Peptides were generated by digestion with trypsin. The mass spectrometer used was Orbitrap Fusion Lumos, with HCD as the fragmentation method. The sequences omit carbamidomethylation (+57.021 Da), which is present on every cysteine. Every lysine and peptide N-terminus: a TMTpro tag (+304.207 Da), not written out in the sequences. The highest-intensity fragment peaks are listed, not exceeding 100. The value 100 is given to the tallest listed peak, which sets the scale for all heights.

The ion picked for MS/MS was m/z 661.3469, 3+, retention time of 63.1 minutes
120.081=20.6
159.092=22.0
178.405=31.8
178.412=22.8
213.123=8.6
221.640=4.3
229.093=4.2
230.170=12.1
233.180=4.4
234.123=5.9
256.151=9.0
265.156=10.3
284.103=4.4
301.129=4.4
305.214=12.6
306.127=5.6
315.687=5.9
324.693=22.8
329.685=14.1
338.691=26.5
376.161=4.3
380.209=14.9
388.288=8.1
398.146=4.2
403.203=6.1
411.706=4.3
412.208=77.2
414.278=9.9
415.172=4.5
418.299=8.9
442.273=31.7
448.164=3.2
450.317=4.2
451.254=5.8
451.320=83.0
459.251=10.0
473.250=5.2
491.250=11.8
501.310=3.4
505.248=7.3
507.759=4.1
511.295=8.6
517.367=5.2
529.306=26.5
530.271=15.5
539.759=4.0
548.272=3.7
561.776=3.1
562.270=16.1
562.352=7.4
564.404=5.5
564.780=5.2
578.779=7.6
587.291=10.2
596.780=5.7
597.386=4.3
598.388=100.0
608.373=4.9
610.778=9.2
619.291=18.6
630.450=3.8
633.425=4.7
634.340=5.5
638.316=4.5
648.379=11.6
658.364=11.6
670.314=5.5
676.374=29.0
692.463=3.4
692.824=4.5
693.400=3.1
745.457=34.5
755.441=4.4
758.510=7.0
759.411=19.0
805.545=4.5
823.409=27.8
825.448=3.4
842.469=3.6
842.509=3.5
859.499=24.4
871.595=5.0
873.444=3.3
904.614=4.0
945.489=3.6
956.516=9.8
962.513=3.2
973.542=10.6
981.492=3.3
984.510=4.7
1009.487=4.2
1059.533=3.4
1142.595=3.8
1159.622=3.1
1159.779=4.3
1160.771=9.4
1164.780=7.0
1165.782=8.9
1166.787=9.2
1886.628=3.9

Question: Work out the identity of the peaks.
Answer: 120.081: immonium F; 159.092: immonium W; 221.640: b1 2+; 229.093: NN internal; 256.151: b2-H2O 2+; 265.156: b2 2+; 301.129: WN internal; 305.214: cleaved tag; 329.685: b3-H2O 2+; 338.691: b3 2+; 376.161: NNF internal; 403.203: b4-H2O 2+; 412.208: b4 2+; 414.278: a1; 415.172: WNN internal; 442.273: b1; 448.164: M(ox)WN internal; 451.320: y1; 501.310: a2; 505.248: b5 2+; 511.295: b2-H2O; 529.306: b2; 562.270: b6 2+; 598.388: y2; 610.778: b7-NH3 2+; 619.291: b7 2+; 648.379: a3; 658.364: b3-H2O; 676.374: b3; 692.824: b8 2+; 745.457: y3; 759.411: b4-CH4SO; 823.409: b4; 842.469: y4-NH3; 859.499: y4; 945.489: b5-CH4SO; 956.516: y5-NH3; 973.542: y5; 981.492: a5; 1009.487: b5; 1059.533: b6-CH4SO; 1142.595: y6-NH3; 1159.622: y6

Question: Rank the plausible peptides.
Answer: HSFM(ox)WNNFFK (secure)

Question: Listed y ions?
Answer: y1, y2, y3, y4, y5 and y6.

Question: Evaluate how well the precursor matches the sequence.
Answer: The calculated m/z is 661.3461, so the error is +1.2 ppm.